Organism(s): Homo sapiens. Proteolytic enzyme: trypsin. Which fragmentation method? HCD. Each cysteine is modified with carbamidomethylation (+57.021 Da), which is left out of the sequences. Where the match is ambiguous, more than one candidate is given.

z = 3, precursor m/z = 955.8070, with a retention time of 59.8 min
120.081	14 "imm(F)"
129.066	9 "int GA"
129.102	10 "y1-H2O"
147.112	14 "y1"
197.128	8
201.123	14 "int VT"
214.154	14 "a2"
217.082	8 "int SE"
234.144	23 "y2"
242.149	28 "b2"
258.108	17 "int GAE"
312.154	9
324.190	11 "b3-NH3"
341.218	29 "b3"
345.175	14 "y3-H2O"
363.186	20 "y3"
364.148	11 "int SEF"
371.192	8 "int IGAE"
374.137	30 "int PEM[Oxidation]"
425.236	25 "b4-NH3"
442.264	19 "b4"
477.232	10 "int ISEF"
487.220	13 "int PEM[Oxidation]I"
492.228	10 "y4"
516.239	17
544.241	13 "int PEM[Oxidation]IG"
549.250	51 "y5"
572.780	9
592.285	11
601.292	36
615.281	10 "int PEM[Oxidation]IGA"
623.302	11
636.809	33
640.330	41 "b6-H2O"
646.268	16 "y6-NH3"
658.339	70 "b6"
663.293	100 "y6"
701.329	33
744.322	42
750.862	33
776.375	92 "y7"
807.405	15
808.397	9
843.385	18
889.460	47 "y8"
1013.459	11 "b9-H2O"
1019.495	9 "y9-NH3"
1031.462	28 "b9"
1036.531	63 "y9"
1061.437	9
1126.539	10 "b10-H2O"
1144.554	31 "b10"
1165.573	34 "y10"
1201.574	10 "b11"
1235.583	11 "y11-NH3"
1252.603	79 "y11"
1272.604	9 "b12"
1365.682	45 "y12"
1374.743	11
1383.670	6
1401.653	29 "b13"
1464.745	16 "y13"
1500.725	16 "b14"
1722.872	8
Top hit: QLVTSEPEM[Oxidation]IGAEVISEFLINGEESK
P(correct): 0.99
Not ruled out: none
Modified residues: oxidation on M9
Chemical formula: C124H201N29O46S
Calculated monoisotopic mass: 2864.4001 Da
Precursor mass error: -0.3 ppm
Share of listed intensity explained: 79%
Backbone bonds with an ion: 21 of 25
Source protein: Trafficking protein particle complex subunit 8 (TRAPPC8, Q9Y2L5)
Neutral mass: 2864.399 Da
Order not fixed by the main ion series: Q1-L2, S5-E6, P7-M9